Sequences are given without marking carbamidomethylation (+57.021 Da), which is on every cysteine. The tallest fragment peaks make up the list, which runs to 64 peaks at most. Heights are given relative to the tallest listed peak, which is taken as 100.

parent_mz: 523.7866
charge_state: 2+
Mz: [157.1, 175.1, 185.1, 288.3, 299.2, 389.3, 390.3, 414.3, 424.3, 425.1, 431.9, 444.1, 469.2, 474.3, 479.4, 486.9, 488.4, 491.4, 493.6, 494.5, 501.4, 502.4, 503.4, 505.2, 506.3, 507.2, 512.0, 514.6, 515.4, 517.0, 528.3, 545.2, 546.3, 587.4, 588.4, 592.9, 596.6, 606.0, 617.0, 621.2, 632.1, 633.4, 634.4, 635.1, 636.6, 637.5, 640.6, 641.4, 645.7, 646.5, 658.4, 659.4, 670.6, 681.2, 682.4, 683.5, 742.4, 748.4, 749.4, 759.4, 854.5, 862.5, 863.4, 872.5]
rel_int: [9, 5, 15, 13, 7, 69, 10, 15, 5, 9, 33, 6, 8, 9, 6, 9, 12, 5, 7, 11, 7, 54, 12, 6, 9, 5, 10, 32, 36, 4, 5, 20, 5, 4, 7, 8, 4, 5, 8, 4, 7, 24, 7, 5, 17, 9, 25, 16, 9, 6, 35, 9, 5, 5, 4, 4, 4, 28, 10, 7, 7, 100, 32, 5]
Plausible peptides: {"ALNDMITIR": 0.99}
Calculated mass: 1045.5590 Da; Explained intensity: 68%; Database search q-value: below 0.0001; Source protein: SLIT-ROBO Rho GTPase-activating protein 1 (CGI_10021472, K1Q0J3); Residues: 421-429; Observed mass: 1045.559 Da
Peaks accounted for:
862.5 → y7
389.3 → y3
502.4 → y4
658.4 → b6
431.9 → y7++
863.4 → y7 M+1
514.6 → precursor-H2O++
748.4 → y6
633.4 → y5
545.2 → b5
641.4 → b6-NH3
414.3 → b4
185.1 → b2
288.3 → y2
488.4 → y8++
503.4 → y4 M+1
749.4 → y6 M+1
390.3 → y3 M+1
659.4 → b6 M+1
157.1 → a2 or y1-H2O
299.2 → b3
634.4 → y5 M+1
759.4 → b7
854.5 → b8-H2O
175.1 → y1
546.3 → b5 M+1
872.5 → b8
528.3 → b5-NH3
742.4 → b7-NH3

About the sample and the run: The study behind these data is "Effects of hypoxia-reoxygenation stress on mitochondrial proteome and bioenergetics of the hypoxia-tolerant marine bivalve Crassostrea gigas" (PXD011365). This sample is of Magallana gigas origin. Conditions of this sample: material: gill mitochondria; extract: phosphoprotein-enriched mitochondrial proteins. Protease: trypsin. Fragment masses are of low resolution, good to about 0.5 m/z.